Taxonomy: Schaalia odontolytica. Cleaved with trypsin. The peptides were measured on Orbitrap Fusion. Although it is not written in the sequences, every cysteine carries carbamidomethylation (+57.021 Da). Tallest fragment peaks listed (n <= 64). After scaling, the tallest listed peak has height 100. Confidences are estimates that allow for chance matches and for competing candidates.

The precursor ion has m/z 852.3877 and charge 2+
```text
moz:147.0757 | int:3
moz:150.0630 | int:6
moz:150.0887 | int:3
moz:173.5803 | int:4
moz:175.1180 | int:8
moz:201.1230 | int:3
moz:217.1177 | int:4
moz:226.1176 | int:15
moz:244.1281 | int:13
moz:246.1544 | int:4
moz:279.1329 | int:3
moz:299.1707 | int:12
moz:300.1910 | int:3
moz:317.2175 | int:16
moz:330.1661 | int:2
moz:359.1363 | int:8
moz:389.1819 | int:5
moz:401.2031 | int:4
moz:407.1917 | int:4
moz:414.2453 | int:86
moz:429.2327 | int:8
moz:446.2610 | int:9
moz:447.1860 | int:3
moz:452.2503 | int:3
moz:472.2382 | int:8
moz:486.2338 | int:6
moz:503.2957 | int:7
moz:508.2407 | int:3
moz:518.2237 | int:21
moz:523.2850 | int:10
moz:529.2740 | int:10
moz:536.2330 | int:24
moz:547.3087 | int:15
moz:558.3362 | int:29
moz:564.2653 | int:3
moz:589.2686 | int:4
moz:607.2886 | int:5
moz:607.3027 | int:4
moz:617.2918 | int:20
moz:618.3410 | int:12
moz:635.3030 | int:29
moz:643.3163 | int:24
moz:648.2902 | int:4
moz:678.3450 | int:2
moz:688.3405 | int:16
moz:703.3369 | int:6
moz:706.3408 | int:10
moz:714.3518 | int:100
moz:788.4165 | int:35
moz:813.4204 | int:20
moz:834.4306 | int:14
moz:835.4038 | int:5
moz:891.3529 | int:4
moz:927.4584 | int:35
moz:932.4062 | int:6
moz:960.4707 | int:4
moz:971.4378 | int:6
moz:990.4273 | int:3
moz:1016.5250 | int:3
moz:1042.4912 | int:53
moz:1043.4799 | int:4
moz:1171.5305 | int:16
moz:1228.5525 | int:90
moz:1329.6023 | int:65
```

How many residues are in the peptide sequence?
A total of 17 residues.

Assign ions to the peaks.
175.1180 y1; 226.1176 b3-H2O; 244.1281 b3; 246.1544 y2; 414.2453 y4; 529.2740 y5; 643.3163 y6; 714.3518 y7; 813.4204 y8; 891.3529 b9; 927.4584 y9; 990.4273 b10; 1042.4912 y10; 1171.5305 y11; 1228.5525 y12; 1329.6023 y13

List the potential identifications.
* VSGMTGEDNVANDPAAR (99%)